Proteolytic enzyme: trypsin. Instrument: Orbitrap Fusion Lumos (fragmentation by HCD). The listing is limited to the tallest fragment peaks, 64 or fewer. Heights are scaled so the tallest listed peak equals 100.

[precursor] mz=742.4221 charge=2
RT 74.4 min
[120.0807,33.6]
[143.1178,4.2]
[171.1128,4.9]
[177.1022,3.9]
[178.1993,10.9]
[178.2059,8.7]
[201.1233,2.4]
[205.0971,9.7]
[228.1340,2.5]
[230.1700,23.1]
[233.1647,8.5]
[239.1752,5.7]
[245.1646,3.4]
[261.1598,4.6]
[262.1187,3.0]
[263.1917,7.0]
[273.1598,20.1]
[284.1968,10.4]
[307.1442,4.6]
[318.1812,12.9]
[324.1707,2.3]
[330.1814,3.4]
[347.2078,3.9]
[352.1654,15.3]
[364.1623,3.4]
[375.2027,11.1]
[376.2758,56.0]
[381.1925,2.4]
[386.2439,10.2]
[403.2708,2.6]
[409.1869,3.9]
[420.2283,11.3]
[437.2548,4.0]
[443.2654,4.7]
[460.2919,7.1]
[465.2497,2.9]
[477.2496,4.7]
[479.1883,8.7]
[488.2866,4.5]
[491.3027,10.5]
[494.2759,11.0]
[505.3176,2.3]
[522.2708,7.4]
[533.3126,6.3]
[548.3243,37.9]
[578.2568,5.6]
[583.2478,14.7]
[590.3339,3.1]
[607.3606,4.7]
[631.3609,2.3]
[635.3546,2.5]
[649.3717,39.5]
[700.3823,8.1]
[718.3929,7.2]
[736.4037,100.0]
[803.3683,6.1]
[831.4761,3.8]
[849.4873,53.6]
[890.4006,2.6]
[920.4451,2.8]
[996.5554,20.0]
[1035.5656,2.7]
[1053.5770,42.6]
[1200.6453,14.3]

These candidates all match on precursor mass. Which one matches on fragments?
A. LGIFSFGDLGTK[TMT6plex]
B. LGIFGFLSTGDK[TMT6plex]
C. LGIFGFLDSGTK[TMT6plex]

LGIFGFLSTGDK[TMT6plex], choice B. The b and y ion matches total 5 for A, 13 for B and 10 for C.

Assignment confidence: confident
Fragment assignments: 120.0807 immonium F | 143.1178 a2 | 171.1128 b2 | 177.1022 int(FG-CO) | 201.1233 int(LS) | 205.0971 int(FG) | 230.1700 whole tag | 233.1647 int(IF-CO) | 261.1598 int(IF) | 284.1968 b3 | 318.1812 int(GIF) | 352.1654 int(FGF) | 375.2027 int(GIFG) | 376.2758 y1 | 460.2919 a5 | 465.2497 int(IFGF) | 488.2866 b5 | 491.3027 y2 | 548.3243 y3 | 607.3606 a6 | 631.3609 y4-H2O | 635.3546 b6 | 649.3717 y4 | 718.3929 y5-H2O | 736.4037 y5 | 831.4761 y6-H2O | 849.4873 y6 | 996.5554 y7 | 1035.5656 y8-H2O | 1053.5770 y8 | 1200.6453 y9